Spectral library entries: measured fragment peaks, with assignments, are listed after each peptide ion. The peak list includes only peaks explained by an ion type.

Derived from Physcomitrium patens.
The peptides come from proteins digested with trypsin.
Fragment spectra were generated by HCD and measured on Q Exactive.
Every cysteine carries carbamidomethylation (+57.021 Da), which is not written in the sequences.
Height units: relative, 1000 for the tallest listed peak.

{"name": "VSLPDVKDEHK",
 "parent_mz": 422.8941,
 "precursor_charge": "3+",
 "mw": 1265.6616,
 "mz": [110.072, 129.103, 130.086, 147.113, 159.113, 187.107, 282.181, 284.169, 378.205, 475.240, 484.245, 528.240, 540.787, 755.405, 870.431, 967.481],
 "intensity": [244, 501, 169, 339, 194, 126, 127, 105, 171, 297, 1000, 140, 89, 165, 158, 151],
 "ion": ["H immonium", "y1-H2O", "y1-NH3", "y1", "a2", "b2", "b3-H2O", "y2", "y6 2+", "y8-H2O 2+", "y8 2+", "y4", "y9 2+", "y6", "y7", "y8"]}
Probability correct: 0.99

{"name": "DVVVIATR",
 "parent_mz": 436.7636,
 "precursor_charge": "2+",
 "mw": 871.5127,
 "mz": [175.119, 187.108, 215.103, 259.141, 276.166, 314.171, 330.176, 347.203, 460.288, 559.357, 658.424],
 "intensity": [133, 1000, 529, 45, 57, 192, 51, 171, 482, 484, 471],
 "ion": ["y1", "a2", "b2", "y2-NH3", "y2", "b3", "y3-NH3", "y3", "y4", "y5", "y6"]}
Probability correct: 0.99